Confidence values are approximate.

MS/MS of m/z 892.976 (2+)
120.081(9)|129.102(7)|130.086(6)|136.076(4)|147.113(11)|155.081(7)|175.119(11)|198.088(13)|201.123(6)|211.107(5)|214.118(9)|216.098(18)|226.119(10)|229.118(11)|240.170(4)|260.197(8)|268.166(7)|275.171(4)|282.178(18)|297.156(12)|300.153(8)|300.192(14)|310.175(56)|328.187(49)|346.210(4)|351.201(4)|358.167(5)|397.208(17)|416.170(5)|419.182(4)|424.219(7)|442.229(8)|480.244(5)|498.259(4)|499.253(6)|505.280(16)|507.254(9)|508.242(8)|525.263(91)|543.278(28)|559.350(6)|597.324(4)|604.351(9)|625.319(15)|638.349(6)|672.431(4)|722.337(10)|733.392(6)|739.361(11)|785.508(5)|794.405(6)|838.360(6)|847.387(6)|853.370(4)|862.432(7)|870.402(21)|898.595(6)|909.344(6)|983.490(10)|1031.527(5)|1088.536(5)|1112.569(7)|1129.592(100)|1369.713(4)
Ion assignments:
* 147.113 = y1 +K
* 260.197 = y2 +I
* 505.280 = y4 +NM
* 604.351 = y5 +V
* 733.392 = y6 +E
* 862.432 = y7 +E
* 1129.592 = y10 +PGI
* 229.118 = b2 +(fo)-LS
* 328.187 = b3 +V
* 442.229 = b4 +N
* 543.278 = b5 +T
* 129.102 = y1-H2O
* 130.086 = y1-NH3
* 1112.569 = y10-NH3
* 211.107 = b2-H2O
* 310.175 = b3-H2O
* 424.219 = b4-H2O
* 525.263 = b5-H2O
* 638.349 = b6-H2O
* 201.123 = a2
* 300.192 = a3
* 155.081 = internal-PG
* 198.088 = internal-NT-H2O
* 214.118 = internal-VN
* 216.098 = internal-NT
* 268.166 = internal-IPG
* 300.153 = internal-GIE
* 397.208 = internal-PGIE
* 625.319 = internal-PGIEEV
Interpretation: (fo)-LSVNTIPGIEEVNMIK
Confidence: very likely
Calculated mass: 1783.9390 Da; Cleavages seen: 11 of 15; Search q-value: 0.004; Order not shown by the fragments: L1-S2, P7-I9, N13-M14

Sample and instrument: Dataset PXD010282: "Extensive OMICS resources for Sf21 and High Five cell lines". Species in the dataset: Spodoptera frugiperda and Trichoplusia ni. Experimental condition: strain: Sf21; material: cells; extract: tryptic peptides, high pH reversed-phase prefractionated; method: MaxQuant Andromeda peak list, HCD FTMS. Enzyme: trypsin. Processing: isotope clusters collapsed and converted to charge 1; other peaks left as measured.